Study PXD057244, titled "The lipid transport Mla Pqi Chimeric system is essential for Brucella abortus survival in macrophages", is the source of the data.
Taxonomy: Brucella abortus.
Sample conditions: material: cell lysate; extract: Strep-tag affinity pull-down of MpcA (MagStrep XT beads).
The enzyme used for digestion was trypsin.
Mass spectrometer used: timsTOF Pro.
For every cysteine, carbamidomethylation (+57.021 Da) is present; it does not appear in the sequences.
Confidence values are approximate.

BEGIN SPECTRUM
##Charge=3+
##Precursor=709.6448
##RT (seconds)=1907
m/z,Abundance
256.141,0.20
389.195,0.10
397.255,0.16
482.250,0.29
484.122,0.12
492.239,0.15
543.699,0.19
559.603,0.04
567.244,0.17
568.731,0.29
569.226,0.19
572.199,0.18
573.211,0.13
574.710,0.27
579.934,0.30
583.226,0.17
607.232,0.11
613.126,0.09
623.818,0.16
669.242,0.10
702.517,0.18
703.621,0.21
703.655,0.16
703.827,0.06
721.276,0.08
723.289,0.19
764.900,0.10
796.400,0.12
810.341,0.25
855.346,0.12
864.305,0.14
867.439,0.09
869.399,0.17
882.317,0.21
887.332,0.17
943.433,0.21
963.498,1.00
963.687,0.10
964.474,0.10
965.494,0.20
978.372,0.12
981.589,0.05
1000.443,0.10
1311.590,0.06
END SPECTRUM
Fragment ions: 397.255 y3 +HIK, 963.498 y9, 482.250 y9 2+, 623.818 y11 2+ +PW, 703.827 y12 2+ +C, 607.232 b5, 721.276 b6 +N, 978.372 b8 +CP, 389.195 y7-H2O 2+, 703.655 precursor-H2O 3+, 567.244 int PAGPED
Proposed peptide: QDFSENCPWPAGPEDHIK - good, 90%
PTMs: only the fixed ones | Formula: C93H131N25O31S | Intensity explained: 32% | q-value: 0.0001 | From protein: Oxidoreductase, short chain dehydrogenase/reductase family (BruAb1_0113, Q57FQ5) | Neutral mass: 2125.913 Da